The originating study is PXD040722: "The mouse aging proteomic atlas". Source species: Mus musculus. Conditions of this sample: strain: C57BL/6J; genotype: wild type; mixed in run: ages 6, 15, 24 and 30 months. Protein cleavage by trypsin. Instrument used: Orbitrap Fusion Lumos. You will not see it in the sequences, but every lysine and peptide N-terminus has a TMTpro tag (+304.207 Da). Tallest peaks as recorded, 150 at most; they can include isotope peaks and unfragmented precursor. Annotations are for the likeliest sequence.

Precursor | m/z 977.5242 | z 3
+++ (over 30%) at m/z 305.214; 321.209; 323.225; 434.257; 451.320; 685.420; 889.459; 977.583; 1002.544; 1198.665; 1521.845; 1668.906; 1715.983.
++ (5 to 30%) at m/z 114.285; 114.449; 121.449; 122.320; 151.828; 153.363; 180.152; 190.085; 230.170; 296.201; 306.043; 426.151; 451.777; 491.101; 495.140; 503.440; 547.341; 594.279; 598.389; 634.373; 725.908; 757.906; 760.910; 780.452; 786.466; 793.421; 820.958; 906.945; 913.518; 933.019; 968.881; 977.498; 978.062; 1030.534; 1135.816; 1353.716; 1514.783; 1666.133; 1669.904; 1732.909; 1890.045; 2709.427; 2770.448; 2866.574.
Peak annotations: y(1) +K (451.320), y(2) +F (598.389), y(3) +S (685.420), y(4) +T (786.466), y(6) +SE (1002.544), y(8) +PV (1198.665), b(1) +E (434.257), b(2) +L (547.341), b(3) +S (634.373), b(8)²⁺ (757.906), b(9)²⁺ +A (793.421), b(10) +F (1732.909), b(6)-CH4SO (889.459), b(9)-CH4SO (1521.845), b(10)-CH4SO (1668.906), internal KEAF (780.452), cleaved tag (305.214), b(10)-CH4SO isotope (1669.904)
Peptide call: ELSM[Oxidation]GDKEAFPVSETSFK
Est. probability: 0.99
Modifications: oxidation on M4 | Molecular formula: C112[13C]21H211N23[15N]6O41S | Monoisotopic mass: 2929.5565 Da | Matched intensity: 48% | Bond coverage: 11 of 17 | Protein: TBC1 domain family member 1 (Tbc1d1, Q60949) | Species: Mus musculus | Precursor neutral mass: 2929.551 Da | Residues the ladder does not order: M4-E8, P11-V12, S13-E14